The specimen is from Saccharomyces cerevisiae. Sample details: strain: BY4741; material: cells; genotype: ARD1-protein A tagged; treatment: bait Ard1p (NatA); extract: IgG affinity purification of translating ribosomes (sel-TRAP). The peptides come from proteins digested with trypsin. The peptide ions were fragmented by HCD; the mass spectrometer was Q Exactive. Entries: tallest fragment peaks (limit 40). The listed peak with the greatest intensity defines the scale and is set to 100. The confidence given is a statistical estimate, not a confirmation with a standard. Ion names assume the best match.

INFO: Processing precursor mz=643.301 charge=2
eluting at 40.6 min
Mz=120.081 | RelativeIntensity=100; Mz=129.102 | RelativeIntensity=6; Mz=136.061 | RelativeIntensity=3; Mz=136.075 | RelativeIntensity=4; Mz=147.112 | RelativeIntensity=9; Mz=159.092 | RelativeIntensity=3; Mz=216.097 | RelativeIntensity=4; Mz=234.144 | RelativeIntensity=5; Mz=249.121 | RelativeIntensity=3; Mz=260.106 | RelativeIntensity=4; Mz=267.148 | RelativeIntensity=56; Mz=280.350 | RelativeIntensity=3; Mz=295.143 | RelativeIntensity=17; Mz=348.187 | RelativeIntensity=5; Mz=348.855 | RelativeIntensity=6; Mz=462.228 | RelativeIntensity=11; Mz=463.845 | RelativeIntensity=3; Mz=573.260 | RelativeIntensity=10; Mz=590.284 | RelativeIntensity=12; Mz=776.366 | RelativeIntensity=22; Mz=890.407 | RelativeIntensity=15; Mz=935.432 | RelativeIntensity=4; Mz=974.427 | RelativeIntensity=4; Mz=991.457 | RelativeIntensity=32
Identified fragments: 120.081: immonium F | 129.102: y(1)-H2O | 147.112: y(1) | 159.092: immonium W | 216.097: int. TN | 234.144: y(2) | 249.121: int. FT | 267.148: a(2) | 295.143: b(2) | 348.187: y(3) | 462.228: y(4) | 573.260: y(5)-NH3 | 590.284: y(5) | 776.366: y(6) | 890.407: y(7) | 974.427: y(8)-NH3 | 991.457: y(8)
Best hit: FFTNWQNNSK
How sure: near certain, 99%
PTMs: none; Chemical formula: C59H80N16O17; Calculated monoisotopic mass: 1284.5887 Da; Backbone bonds with an ion: 8 of 9; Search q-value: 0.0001; From protein: Vacuolar membrane protein PEP3 (PEP3, P27801); Residues: 587-596; Taxon: Saccharomyces cerevisiae; Precursor neutral mass: 1284.587 Da; Order not fixed by the main ion series: none